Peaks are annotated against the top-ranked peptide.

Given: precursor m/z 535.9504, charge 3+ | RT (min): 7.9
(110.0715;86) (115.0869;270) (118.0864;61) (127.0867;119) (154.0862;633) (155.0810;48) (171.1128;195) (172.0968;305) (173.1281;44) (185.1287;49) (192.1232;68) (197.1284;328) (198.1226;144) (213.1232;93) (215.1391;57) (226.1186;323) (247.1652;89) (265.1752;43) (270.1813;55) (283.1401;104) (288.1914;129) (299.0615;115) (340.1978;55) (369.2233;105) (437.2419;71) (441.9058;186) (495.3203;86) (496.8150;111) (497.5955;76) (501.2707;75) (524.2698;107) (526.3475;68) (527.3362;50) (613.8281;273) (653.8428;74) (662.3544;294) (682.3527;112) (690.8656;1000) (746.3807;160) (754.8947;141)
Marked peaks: 369.2233 = y3 +PPR, 437.2419 = y8²⁺, 501.2707 = y9²⁺ +Q, 613.8281 = y11²⁺ +PQ, 662.3544 = y12²⁺ +P, 441.9058 = y12³⁺, 690.8656 = y13²⁺ +G, 754.8947 = y14²⁺ +Q, 226.1186 = b2 +PQ, 283.1401 = b3 +G, 653.8428 = y12-NH3²⁺, 682.3527 = y13-NH3²⁺, 746.3807 = y14-NH3²⁺, 198.1226 = a2, 127.0867 = internal GP-CO, 155.0810 = internal GP, 110.0715 = imm. H
Sequence: PQGPPQQGGHPRPPR [0.99]
Elemental formula: C69H108N26O19 | Error: +0.6 ppm | Intensity explained: 52% | Bonds covered: 7 of 14 | From protein: Salivary acidic proline-rich phosphoprotein 1/2 (PRH1, P02810) | Protein positions: 108-122 | Protein's organism: Homo sapiens

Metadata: The sample derives from Homo sapiens. Synthetic kallikrein peptides and digested biological samples (seminal plasma, sweat) analysed on Q Exactive Plus; KLK4 immunoenrichment of seminal plasma. Sample conditions: material: sweat. The digesting enzyme was trypsin. Peptides were fragmented with HCD.